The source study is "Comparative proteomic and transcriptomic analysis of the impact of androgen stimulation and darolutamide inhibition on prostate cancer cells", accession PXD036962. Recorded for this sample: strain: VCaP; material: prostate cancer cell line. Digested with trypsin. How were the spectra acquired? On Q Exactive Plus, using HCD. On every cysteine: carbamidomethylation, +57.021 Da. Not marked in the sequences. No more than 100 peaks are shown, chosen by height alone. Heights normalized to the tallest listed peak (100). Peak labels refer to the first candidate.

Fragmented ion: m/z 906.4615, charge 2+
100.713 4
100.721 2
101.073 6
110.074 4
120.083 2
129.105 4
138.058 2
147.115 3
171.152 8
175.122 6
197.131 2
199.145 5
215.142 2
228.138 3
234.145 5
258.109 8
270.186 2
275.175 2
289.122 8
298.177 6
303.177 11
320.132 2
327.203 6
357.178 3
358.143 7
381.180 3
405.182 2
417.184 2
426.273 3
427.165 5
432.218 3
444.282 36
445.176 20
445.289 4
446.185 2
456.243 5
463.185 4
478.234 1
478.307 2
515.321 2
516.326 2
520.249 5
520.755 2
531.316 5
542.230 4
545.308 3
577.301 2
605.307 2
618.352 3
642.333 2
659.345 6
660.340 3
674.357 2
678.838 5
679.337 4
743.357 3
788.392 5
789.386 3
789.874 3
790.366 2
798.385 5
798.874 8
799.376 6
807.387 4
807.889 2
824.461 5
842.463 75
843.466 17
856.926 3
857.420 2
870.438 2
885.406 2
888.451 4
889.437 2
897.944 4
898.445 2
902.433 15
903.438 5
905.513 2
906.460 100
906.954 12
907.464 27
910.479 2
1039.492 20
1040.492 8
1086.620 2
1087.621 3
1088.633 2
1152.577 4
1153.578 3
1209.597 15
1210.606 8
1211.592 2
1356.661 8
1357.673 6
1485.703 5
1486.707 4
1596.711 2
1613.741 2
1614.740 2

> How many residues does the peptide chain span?
15 residues.

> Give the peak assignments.
175.122 = y1 +R; 303.177 = y2 +Q; 432.218 = y3 +E; 545.308 = y4 +L; 659.345 = y5 +N; 788.392 = y6 +E; 902.433 = y7 +N; 1039.492 = y8 +H; 520.249 = y8++; 1152.577 = y9 +L; 1209.597 = y10 +G; 605.307 = y10++; 1356.661 = y11 +F; 678.838 = y11++; 1485.703 = y12 +E; 743.357 = y12++; 1613.741 = y13 +Q; 807.387 = y13++; 856.926 = y14++ +V; 199.145 = b2 +VV; 327.203 = b3 +Q; 456.243 = b4 +E; 660.340 = b6 +FG; 910.479 = b8 +LH; 885.406 = y7-NH3; 798.385 = y13-H2O++; 798.874 = y13-NH3++; 642.333 = b6-H2O; 171.152 = a2; 897.944 = p-NH3++; 906.460 = p++; 357.178 = internal VQE; 110.074 = immonium H; 120.083 = immonium F; 520.755 = y8++ isotope; 679.337 = y11++ isotope; 799.376 = y13-NH3++ isotope; 807.889 = y13++ isotope; 857.420 = y14++ isotope; 898.445 = p-NH3++ isotope; 903.438 = y7 isotope; 1040.492 = y8 isotope; 1153.578 = y9 isotope; 1210.606 = y10 isotope; 1357.673 = y11 isotope; 1486.707 = y12 isotope; 1614.740 = y13 isotope

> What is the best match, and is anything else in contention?
VVQEFGLHNENLEQR 99%

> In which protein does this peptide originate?
Terminal uridylyltransferase 7 (TUT7, Q5VYS8), residues 302 to 316.

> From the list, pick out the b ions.
b2, b3, b4, b6 and b8.